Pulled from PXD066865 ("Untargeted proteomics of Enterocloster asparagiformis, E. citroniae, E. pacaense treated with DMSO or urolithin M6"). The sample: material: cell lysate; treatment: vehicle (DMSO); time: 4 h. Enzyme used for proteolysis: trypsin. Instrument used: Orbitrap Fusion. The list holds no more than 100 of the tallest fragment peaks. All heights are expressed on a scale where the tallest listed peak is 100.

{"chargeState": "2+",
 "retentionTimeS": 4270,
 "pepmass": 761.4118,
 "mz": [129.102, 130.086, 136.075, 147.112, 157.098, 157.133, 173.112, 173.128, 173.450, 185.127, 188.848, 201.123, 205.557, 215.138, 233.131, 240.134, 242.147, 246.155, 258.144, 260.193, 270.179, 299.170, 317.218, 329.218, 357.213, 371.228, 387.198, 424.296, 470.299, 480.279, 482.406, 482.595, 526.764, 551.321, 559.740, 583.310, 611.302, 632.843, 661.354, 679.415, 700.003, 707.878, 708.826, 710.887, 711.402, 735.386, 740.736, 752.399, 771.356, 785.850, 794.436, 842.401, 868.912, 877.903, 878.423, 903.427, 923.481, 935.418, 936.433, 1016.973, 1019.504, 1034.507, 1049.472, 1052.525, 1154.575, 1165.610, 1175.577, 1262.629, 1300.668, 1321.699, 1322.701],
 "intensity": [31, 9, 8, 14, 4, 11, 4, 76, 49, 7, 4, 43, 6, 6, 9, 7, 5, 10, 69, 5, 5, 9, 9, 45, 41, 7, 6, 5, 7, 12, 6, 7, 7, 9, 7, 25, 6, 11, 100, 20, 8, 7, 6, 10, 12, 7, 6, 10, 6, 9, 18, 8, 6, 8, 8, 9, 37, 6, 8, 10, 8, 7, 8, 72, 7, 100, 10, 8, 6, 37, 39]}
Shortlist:
- TVGVIEEDKAYGIK	0.99
Mods: none
Monoisotopic mass: 1520.8086 Da
Precursor mass error: +0.3 ppm
Bonds covered: 13 of 13
Neutral mass: 1520.809 Da
Residues whose order the peaks leave open: none
Fragment matches: 129.102 is y1-H2O, 130.086 is y1-NH3, 136.075 is imm Y, 147.112 is y1, 157.098 is internal-VG, 173.128 is a2, 201.123 is b2, 240.134 is b3-H2O, 258.144 is b3, 260.193 is y2, 270.179 is internal-GVI, 317.218 is y3, 329.218 is a4, 357.213 is b4, 470.299 is b5, 480.279 is y4, 526.764 is y9++, 551.321 is y5, 583.310 is y10++, 632.843 is y11++, 661.354 is y12++, 679.415 is y6, 710.887 is y13++, 752.399 is precursor-H2O++, 794.436 is y7, 923.481 is y8, 1034.507 is y9-H2O, 1052.525 is y9, 1165.610 is y10, 1262.629 is b12, 1321.699 is y12, 1322.701 is y12 isotope